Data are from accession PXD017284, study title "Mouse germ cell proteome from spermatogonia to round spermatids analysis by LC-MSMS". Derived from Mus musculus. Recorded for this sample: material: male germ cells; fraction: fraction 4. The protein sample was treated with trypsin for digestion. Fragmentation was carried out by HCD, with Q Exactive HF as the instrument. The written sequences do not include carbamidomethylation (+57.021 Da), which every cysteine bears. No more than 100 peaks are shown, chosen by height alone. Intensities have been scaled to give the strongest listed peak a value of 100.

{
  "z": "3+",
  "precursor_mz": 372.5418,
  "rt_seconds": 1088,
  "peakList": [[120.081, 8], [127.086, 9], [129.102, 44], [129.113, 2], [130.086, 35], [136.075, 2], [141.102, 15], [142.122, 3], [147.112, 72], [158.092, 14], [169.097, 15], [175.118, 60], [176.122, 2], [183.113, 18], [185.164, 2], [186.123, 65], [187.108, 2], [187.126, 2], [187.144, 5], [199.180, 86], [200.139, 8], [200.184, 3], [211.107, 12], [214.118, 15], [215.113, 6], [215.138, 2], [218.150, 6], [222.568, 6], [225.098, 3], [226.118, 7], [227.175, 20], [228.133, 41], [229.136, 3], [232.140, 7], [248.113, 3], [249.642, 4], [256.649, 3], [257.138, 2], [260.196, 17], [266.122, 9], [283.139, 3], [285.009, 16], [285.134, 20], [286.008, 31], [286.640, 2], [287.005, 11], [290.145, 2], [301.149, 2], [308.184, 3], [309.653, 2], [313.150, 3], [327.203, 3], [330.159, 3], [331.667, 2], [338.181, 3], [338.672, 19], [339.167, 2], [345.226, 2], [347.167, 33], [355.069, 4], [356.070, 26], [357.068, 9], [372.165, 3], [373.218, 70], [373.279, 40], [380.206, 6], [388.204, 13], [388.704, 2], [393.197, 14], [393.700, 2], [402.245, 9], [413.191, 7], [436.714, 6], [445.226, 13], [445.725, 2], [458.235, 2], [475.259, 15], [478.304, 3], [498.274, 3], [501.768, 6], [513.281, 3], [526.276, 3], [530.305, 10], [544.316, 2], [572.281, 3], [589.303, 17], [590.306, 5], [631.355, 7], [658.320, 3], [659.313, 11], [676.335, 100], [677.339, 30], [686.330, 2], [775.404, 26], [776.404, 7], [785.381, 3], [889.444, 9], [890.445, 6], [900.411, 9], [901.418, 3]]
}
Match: ILNVSNKGDR
How sure: almost certain, 99%
Share of listed intensity explained: 52%
Bond coverage: 9 of 9
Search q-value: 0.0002
Protein's organism: Mus musculus
Stretches of unproven order: none
Fragment annotation: 676.335 (y6) | 199.180 (a2) | 186.123 (KG internal) | 175.118 (y1) | 228.133 (LN internal) | 347.167 (y3) | 677.339 (y6+i) | 775.404 (y7) | 227.175 (b2) | 338.672 (y6^2) | 589.303 (y5) | 214.118 (NV internal) | 475.259 (y4) | 169.097 (VS-H2O internal) | 158.092 (y1-NH3) | 388.204 (y7^2) | 445.226 (y8^2) | 659.313 (y6-NH3) | 889.444 (y8) | 200.139 (LN-CO internal) | 776.404 (y7+i) | 890.445 (y8+i) | 501.768 (y9^2) | 436.714 (y8-NH3^2) | 590.306 (y5+i) | 658.320 (y6-H2O) | 200.184 (a2+i) | 572.281 (y5-NH3) | 229.136 (LN internal+i) | 330.159 (y6-NH3^2) | 327.203 (LNV internal) | 283.139 (NVS-H2O internal) | 187.126 (KG internal+i) | 176.122 (y1+i) | 388.704 (y7^2+i) | 445.725 (y8^2+i) | 458.235 (y4-NH3) | 187.108 (VS internal) | 301.149 (NVS internal) | 286.640 (y5-NH3^2) | 129.113 (imm. R) | 290.145 (y2)
Apparently also in the isolation window: LTQGIGR (2+), giving 215.138 (b2) | 232.140 (y2) | 345.226 (y3) | 402.245 (y4) | 530.305 (y5) | 631.355 (y6)